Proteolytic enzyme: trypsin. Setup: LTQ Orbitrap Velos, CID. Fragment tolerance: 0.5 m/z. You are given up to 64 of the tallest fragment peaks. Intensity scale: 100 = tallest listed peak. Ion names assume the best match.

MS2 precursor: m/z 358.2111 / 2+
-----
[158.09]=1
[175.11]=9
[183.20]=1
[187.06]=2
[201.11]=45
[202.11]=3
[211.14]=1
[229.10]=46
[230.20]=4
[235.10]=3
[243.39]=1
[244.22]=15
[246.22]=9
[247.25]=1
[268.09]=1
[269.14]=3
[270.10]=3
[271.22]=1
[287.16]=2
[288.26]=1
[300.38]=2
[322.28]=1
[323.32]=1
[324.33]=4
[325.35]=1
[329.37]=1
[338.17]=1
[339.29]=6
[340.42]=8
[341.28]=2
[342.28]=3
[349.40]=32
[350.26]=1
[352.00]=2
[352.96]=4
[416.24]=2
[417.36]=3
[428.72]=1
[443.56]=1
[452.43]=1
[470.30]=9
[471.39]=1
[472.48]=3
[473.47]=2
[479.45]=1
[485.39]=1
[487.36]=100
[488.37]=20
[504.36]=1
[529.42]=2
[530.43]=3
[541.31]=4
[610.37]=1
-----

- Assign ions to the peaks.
  175.11 y1, 246.22 y2, 487.36 y5, 244.22 y5++, 229.10 b2, 470.30 b5, 541.31 b6, 342.28 y3-NH3, 339.29 b4-H2O, 201.11 a2, 349.40 parent-H2O++, 471.39 b5 isotope, 488.37 y5 isotope

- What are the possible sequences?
  #1 LDAGLAR [85%]

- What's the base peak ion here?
  The signal at m/z 487.36 corresponds to y5, namely the last 5 residues (AGLAR), charge 1+.

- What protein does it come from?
  Large ribosomal subunit protein uL18 (RPL5, P46777), residues 146 to 152 (not unique: other genes encoding it, 1).